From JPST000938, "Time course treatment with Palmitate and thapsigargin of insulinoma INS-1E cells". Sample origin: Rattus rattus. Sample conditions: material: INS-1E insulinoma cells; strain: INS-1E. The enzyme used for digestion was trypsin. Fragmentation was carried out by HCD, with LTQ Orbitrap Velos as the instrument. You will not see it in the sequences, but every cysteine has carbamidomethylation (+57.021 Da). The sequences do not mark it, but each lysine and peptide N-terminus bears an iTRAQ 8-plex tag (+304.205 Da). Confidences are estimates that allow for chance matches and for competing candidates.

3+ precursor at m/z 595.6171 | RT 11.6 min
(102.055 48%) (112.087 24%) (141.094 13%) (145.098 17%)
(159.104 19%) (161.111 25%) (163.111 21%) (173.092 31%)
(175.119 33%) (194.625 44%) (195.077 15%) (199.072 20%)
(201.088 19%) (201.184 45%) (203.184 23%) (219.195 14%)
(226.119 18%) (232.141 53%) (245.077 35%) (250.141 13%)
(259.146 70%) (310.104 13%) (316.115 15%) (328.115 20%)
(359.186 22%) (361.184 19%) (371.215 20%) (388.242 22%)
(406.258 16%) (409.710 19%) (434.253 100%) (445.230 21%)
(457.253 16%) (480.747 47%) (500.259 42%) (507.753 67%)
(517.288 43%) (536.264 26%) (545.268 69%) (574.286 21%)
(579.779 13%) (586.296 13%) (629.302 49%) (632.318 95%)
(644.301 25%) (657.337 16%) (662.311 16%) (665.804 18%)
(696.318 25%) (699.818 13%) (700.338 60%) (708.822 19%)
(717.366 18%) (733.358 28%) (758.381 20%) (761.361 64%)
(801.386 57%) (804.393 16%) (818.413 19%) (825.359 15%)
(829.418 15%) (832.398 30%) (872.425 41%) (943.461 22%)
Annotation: 102.055 [imm E], 112.087 [imm R-NH3], 145.098 [int AT-CO], 173.092 [int AT], 175.119 [y1], 194.625 [y3 2+], 201.088 [int EA], 232.141 [y2], 245.077 [int DE], 250.141 [y4-H2O 2+], 259.146 [y4 2+], 316.115 [int DEA], 359.186 [y6 2+], 371.215 [y3-NH3], 388.242 [y3], 406.258 [a1], 409.710 [y7 2+], 434.253 [b1], 445.230 [y8 2+], 480.747 [y9 2+], 500.259 [y4-NH3], 517.288 [y4], 536.264 [y10-H2O 2+], 545.268 [y10 2+], 574.286 [parent-CH4SO 3+], 629.302 [y5-NH3], 632.318 [b3-CH4SO], 696.318 [b3], 700.338 [y6-NH3], 717.366 [y6], 761.361 [b4-CH4SO], 801.386 [y7-NH3], 818.413 [y7], 825.359 [b4], 832.398 [b5-CH4SO], 872.425 [y8-NH3], 943.461 [y9-NH3]
Peptide: EM(ox)DEAATAEERGR
Certainty: 0.99
Calculated mass: 1783.8313 Da
Intensity explained: 71%
Neutral mass: 1783.829 Da
Order not fixed by the main ion series: M2-D3, A8-E9